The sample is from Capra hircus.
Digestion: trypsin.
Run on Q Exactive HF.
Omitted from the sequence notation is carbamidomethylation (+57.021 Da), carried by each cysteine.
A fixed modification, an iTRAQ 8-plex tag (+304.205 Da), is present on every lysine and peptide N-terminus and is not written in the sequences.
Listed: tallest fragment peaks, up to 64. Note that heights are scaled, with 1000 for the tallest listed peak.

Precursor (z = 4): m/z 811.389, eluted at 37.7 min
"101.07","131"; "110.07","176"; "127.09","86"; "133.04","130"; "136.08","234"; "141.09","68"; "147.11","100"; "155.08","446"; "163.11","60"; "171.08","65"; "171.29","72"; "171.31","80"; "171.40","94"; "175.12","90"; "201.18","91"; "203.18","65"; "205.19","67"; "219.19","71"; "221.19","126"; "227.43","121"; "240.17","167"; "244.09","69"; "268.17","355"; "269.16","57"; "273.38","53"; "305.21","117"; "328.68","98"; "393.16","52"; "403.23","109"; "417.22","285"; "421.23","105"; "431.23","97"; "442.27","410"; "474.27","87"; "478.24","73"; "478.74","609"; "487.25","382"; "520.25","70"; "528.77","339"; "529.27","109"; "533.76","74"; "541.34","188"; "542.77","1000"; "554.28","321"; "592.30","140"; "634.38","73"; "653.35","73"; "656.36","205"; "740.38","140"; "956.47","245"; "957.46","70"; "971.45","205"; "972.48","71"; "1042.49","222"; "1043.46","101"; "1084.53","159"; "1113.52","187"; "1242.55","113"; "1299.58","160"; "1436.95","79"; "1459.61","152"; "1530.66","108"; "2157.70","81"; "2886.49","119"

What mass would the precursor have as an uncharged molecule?
The expression (m/z − 1.00728) × 4 evaluates to 3241.527 Da.

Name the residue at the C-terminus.
That is arginine (R).

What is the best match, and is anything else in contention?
{"HVN[+0.9840]GQDQVVPGLYACGEAACASVHGANR": "confident"}

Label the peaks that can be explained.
{"b(7)²⁺": 542.77, "b(6)²⁺": 478.74, "int(PG)": 155.08, "b(1)": 442.27, "int(PGL)": 268.17, "y(5)": 554.28, "y(4)": 417.22, "b(6)": 956.47, "Y immonium": 136.08, "y(10)": 1042.49, "b(3)": 656.36, "y(9)": 971.45, "b(2)": 541.34, "y(11)": 1113.52, "H immonium": 110.07, "y(13)": 1299.58, "b(7)": 1084.53, "y(14)": 1459.61, "y(7)": 740.38, "b(8)²⁺": 592.30, "Q immonium": 101.07, "C(cam) immonium": 133.04, "y(12)": 1242.55, "y(15)": 1530.66, "b(5)²⁺": 421.23, "b(3)²⁺": 328.68, "y(1)": 175.12, "int(PG-CO)": 127.09, "b(7)-H2O²⁺": 533.76, "y(6)": 653.35, "b(15)²⁺": 972.48, "int(QD)": 244.09}

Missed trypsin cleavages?
Zero missed sites.

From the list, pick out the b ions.
b1, b2, b3, b5, b6, b7, b8 and b15.

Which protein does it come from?
Succinate dehydrogenase [ubiquinone] flavoprotein subunit, mitochondrial (SDHA, A0A452F2G7), residues 425 to 452 (other genes whose proteins hold it: 3).